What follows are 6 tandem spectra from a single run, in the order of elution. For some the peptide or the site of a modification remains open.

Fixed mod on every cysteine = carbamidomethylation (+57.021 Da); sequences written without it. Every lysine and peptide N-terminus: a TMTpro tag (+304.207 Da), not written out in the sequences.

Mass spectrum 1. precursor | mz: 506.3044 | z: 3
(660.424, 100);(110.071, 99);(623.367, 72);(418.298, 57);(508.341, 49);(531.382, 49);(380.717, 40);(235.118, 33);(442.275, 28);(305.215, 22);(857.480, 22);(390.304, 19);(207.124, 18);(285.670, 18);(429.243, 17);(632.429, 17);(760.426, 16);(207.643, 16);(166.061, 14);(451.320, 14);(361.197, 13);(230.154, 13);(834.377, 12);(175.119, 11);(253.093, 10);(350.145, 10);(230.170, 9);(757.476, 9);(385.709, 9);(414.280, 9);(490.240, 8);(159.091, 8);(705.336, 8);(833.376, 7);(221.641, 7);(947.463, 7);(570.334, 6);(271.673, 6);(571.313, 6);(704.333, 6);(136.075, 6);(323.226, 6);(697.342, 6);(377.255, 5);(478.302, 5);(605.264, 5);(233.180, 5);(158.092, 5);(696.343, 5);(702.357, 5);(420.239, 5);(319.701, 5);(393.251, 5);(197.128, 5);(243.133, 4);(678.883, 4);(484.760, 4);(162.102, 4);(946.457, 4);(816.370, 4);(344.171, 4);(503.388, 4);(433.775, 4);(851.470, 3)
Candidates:
1) ILEPHN(+0.98)GK	99%
Matched intensity: 68%
Observed mass: 1515.891 Da
Marked peaks:
mz,ion
110.071,Imm-H
207.124,PH-CO internal
235.118,PH internal
243.133,LE internal
253.093,HN(+0.98) internal
305.215,whole tag
350.145,PHN(+0.98) internal
380.717,y_4++
390.304,a_1
418.298,b_1
429.243,y_5++
451.320,y_1
484.760,y_6-H2O++
503.388,a_2
508.341,y_2
531.382,b_2
623.367,y_3
632.429,a_3
660.424,b_3
757.476,b_4
760.426,y_4
857.480,y_5

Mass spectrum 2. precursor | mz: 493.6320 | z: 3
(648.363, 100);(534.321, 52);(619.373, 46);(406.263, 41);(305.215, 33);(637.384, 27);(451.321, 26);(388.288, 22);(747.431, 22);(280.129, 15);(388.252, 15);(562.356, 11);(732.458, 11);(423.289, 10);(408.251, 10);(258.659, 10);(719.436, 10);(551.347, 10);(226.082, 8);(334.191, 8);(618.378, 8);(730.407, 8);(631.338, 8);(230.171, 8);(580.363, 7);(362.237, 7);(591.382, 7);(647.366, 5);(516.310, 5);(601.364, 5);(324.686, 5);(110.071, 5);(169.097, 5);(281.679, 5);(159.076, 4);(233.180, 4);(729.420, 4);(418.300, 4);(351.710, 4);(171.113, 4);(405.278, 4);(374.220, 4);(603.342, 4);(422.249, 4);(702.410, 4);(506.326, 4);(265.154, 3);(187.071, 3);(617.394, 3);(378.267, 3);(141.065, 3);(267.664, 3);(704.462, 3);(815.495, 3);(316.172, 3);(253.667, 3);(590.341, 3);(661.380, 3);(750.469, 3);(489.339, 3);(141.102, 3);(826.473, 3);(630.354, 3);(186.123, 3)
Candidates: no reliable match
Observed mass: 1477.874 Da

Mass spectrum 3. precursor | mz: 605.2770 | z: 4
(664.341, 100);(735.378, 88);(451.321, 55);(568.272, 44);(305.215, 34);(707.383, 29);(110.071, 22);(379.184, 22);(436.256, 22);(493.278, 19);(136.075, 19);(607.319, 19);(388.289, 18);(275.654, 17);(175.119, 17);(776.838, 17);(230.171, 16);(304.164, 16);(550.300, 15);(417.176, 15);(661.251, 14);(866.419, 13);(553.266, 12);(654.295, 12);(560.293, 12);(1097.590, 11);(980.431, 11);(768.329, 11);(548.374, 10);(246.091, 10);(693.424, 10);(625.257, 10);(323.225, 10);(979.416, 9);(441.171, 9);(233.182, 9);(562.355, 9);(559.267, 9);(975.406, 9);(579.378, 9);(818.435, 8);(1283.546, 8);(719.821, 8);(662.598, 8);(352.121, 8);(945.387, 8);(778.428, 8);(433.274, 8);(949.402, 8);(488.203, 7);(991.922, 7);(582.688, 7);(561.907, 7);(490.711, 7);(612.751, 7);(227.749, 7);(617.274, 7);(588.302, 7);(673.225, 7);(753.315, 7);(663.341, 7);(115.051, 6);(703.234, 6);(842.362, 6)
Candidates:
1) MGGGGAMNMGDPYGSGGQK + a calcium ion in place of two protons (+37.947 Da) (site open)	90%
Observed mass: 2417.079 Da
Marked peaks:
mz,ion
115.051,GG internal
136.075,Imm-Y
246.091,MN internal
305.215,whole tag
436.256,b_1
451.321,y_1
493.278,b_2
550.300,b_3
562.355,y_2-NH3
579.378,y_2
607.319,b_4
617.274,y_9-NH3++
654.295,y_10++
664.341,b_5
693.424,y_4
707.383,a_6
719.821,y_11++
735.378,b_6
768.329,y_12-NH3++
776.838,y_12++
842.362,y_13++
866.419,b_7
991.922,y_18++
1097.590,y_8

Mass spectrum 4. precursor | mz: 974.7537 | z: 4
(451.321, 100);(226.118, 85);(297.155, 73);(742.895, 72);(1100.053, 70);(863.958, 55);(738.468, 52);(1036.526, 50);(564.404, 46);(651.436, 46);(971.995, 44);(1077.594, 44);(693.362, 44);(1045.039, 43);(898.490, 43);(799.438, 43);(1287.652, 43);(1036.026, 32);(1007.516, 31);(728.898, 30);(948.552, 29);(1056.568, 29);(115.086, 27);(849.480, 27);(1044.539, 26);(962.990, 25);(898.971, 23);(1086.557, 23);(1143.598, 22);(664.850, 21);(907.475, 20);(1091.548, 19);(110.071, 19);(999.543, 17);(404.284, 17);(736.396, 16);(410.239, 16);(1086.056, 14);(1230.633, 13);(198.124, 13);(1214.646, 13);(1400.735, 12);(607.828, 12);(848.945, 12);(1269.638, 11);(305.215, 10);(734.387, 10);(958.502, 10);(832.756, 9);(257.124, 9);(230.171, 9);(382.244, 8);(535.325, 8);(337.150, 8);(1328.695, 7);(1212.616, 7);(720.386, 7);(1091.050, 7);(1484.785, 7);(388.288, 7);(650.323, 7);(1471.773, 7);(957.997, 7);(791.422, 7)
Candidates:
1) VMSNLVEHNGVLESEAGQPQALGSSGTCSSLK via the M+1 peak	99%
Matched intensity: 85%
Observed mass: 3894.986 Da (M+1 peak)
Marked peaks:
mz,ion
110.071,Imm-H
198.124,QP-CO internal
226.118,QP internal
257.124,AGQ internal
297.155,PQA internal
305.215,whole tag
404.284,b_1
410.239,PQAL internal
451.321,y_1
535.325,b_2
564.404,y_2
607.828,b_8++
651.436,y_3
664.850,b_9++
693.362,b_10++
734.387,b_11-NH3++
736.396,b_4
738.468,y_4
742.895,b_11++
791.422,y_13-H2O++
799.438,b_12++
848.945,y_14++
849.480,b_5
863.958,b_13++
898.490,y_5
907.475,b_14++
948.552,b_6
962.990,b_15-H2O++
971.995,b_15++
999.543,y_6
1007.516,b_16++
1036.026,b_17++
1036.526,b_17++ 13C
1056.568,y_7
1077.594,b_7
1091.050,b_18-H2O++
1091.548,b_18-NH3++
1100.053,b_18++
1143.598,y_8
1212.616,b_20++
1214.646,b_8
1230.633,y_9
1269.638,y_10-H2O
1287.652,y_10
1328.695,b_9
1400.735,y_11
1471.773,y_12
1484.785,b_11

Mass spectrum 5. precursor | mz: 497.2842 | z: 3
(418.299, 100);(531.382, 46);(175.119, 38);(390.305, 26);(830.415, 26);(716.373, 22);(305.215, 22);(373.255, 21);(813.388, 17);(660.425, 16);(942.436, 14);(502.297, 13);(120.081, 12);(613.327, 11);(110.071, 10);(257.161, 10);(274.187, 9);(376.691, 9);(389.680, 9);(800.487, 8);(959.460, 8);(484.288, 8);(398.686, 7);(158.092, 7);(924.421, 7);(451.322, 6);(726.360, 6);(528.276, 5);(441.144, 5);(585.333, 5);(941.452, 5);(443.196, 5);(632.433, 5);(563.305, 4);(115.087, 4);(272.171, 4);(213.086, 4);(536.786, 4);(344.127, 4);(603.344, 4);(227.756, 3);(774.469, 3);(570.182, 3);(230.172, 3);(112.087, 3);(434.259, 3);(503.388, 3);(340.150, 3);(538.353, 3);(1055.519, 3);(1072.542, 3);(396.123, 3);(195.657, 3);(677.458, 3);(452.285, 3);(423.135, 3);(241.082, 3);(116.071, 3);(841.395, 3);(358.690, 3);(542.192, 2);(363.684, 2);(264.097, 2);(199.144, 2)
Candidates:
1) LLENMT(-18.01)EVVR	85%
2) none of these	15%
Matched intensity: 73%
Observed mass: 1488.831 Da
Marked peaks:
mz,ion
112.087,Imm-R-NH3
158.092,y_1-NH3
175.119,y_1
199.144,VV internal
213.086,T(-18.01)E internal
257.161,y_2-NH3
274.187,y_2
305.215,whole tag
344.127,MT(-18.01)E internal
358.690,y_6++
373.255,y_3
390.305,a_1
418.299,b_1
443.196,MT(-18.01)EV internal
484.288,y_4-H2O
502.297,y_4
503.388,a_2
531.382,b_2
585.333,y_5
632.433,a_3
660.425,b_3
716.373,y_6
774.469,b_4
813.388,y_7-NH3
830.415,y_7
941.452,y_8-H2O
942.436,y_8-NH3
959.460,y_8
1055.519,y_9-NH3
1072.542,y_9

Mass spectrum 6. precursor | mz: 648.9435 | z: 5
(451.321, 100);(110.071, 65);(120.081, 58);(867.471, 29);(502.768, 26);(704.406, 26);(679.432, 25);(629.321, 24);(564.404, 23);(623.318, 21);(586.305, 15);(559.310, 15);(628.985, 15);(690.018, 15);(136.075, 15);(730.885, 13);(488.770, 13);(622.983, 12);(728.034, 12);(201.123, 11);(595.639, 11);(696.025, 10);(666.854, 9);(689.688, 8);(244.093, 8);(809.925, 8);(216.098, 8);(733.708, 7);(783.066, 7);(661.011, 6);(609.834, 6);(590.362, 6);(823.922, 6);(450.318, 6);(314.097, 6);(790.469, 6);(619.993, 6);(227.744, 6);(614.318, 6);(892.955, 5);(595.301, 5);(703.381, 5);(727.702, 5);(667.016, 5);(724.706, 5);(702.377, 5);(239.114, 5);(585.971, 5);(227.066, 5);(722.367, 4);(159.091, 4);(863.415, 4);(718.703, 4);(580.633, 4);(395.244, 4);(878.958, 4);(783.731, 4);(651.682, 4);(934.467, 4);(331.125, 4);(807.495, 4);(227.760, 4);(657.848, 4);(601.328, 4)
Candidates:
1) WVNYHLTNAGWHTISNFSQDIK via the M+1 peak	95%
Matched intensity: 71%
Observed mass: 3239.681 Da (M+1 peak)
Marked peaks:
mz,ion
110.071,Imm-H
120.081,Imm-F
136.075,Imm-Y
159.091,Imm-W
201.123,IS internal
216.098,TN internal
239.114,HT internal
244.093,QD internal
331.125,SQD internal
395.244,y_4-H2O++
451.321,y_1
502.768,b_5++
559.310,b_6++
564.404,y_2
590.362,b_2
595.301,b_12+++
595.639,b_12+++ 13C
609.834,b_7++
628.985,b_13+++
629.321,b_13+++ 13C
657.848,b_8-H2O++
666.854,b_8++
679.432,y_3
702.377,b_9++
704.406,b_3
722.367,b_10-NH3++
730.885,b_10++
733.708,b_16+++
790.469,y_4-NH3
807.495,y_4
823.922,b_11++
867.471,b_4
934.467,b_13-NH3++

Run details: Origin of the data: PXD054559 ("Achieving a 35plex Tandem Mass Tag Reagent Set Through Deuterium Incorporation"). The sample under study is from Homo sapiens. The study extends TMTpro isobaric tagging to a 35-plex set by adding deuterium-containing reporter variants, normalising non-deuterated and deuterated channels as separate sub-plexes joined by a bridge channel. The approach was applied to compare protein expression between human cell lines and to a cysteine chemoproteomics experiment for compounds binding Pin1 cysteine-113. Conditions of this sample: material: cells. The protease used was trypsin. MS/MS fragmentation: HCD.